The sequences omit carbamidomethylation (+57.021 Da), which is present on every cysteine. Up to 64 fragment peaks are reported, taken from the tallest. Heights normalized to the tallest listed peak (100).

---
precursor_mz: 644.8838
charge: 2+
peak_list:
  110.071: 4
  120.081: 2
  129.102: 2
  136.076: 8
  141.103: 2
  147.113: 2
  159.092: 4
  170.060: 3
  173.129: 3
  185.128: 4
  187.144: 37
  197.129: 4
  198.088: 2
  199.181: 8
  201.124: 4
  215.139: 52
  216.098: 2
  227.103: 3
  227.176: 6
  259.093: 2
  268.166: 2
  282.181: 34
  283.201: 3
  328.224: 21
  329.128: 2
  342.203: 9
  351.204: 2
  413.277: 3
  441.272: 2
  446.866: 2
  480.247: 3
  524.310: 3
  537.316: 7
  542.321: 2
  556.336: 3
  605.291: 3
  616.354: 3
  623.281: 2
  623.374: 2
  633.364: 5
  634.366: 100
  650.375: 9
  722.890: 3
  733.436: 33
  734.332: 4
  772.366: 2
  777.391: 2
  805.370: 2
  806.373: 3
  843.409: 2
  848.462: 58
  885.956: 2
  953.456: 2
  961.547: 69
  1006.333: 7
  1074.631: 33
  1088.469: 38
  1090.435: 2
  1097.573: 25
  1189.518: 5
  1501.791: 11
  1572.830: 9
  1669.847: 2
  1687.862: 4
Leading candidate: TLILDVPPGVEK[Label:13C(6)15N(2)]
Confidence in the match: secure
PTMs: a heavy SILAC label on K12
Calculated mass: 1287.7530 Da
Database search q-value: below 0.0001
Protein: Receptor-type tyrosine-protein phosphatase C (PTPRC, P08575)
Residues whose order the peaks leave open: T1-L2, P8-K12
What each peak is:
ion	m/z
a2+	187.144
b2-H2O+	197.129
internal-LI-CO	199.181
b2+	215.139
internal-LI	227.176
b3+	328.224
internal-ILD	342.203
internal-VPPG	351.204
internal-ILDV	441.272
internal-PPGVE	480.247
y5+	537.316
b5+	556.336
y6-H2O+	616.354
y6+	634.366
y7+	733.436
y8+	848.462
y9+	961.547
y10+	1074.631

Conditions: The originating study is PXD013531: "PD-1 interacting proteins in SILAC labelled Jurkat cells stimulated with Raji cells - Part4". The biological source of the sample is Homo sapiens. Conditions of this sample: strain: Jurkat T cells with heavy-labelled Raji B cells; material: PD-1-OST affinity-purified complexes from cell lysate; extract: Strep-Tactin affinity purification. Cleaved with trypsin. These spectra were measured on Orbitrap Fusion Lumos. Processing: isotope clusters collapsed and converted to charge 1; other peaks left as measured.